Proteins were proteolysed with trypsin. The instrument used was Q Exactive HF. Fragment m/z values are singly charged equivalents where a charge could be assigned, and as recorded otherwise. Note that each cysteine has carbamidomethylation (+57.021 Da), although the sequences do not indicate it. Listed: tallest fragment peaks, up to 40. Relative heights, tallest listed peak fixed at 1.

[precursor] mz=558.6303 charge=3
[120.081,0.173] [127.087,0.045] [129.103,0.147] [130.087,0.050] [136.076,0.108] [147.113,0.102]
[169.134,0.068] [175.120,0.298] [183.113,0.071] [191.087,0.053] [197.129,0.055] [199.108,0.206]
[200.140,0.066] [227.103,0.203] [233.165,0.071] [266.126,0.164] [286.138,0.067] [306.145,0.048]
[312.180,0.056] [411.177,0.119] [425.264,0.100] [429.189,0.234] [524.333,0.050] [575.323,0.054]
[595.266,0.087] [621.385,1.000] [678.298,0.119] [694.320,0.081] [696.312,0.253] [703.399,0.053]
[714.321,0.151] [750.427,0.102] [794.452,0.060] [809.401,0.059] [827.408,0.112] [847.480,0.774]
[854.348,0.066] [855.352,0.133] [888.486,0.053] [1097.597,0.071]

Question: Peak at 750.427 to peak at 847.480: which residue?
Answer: The peaks are 97.053 apart, matching proline (P) with residue mass 97.053.

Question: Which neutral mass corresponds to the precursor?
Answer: By the relation M = (m/z − 1.00728) × 3, M is 1672.869 Da.

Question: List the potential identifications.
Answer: HQYPSTLPEPVLHR [very strong, 99%]

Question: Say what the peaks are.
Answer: 136.076 [immonium Y], 169.134 [int(PV-CO)], 175.120 [y1], 197.129 [int(PV)], 199.108 [int(PE-CO)], 227.103 [int(PE)], 266.126 [b2], 286.138 [int(PST)], 312.180 [y2], 411.177 [b3-H2O], 425.264 [y3], 429.189 [b3], 524.333 [y4], 595.266 [b5-H2O], 621.385 [y5], 696.312 [b6-H2O], 714.321 [b6], 750.427 [y6], 809.401 [b7-H2O], 827.408 [b7], 847.480 [y7]

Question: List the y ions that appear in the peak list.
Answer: y1, y2, y3, y4, y5, y6 and y7.

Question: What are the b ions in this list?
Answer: b2, b3, b6 and b7.